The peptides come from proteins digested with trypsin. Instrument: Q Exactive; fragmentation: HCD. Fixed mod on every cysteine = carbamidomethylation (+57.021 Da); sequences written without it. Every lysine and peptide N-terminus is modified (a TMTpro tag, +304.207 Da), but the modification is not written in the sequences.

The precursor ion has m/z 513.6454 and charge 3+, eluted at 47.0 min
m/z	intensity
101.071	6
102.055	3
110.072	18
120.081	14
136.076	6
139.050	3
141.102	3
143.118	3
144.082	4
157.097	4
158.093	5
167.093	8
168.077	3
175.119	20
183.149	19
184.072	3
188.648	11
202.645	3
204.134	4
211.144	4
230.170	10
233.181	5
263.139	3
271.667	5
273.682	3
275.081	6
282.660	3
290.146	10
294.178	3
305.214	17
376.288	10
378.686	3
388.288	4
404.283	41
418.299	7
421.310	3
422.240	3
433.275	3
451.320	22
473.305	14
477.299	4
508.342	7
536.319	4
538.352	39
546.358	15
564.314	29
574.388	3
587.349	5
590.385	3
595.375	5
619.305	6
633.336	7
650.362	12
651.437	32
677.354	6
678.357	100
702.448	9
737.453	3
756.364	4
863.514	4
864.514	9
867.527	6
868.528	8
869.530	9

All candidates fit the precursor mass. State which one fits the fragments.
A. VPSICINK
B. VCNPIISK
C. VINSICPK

Option B, VCNPIISK. Looking at matched b and y ions, we get 2 for A, 6 for B and 2 for C.

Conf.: confident
Annotation: y1 (451.320), y2 (538.352), y3 (651.437), b1 (404.283), b2 (564.314), b3 (678.357), a1 (376.288), a2 (536.319), a3 (650.362), internal PI-CO (183.149), internal PI (211.144), internal CN (275.081), cleaved tag (305.214)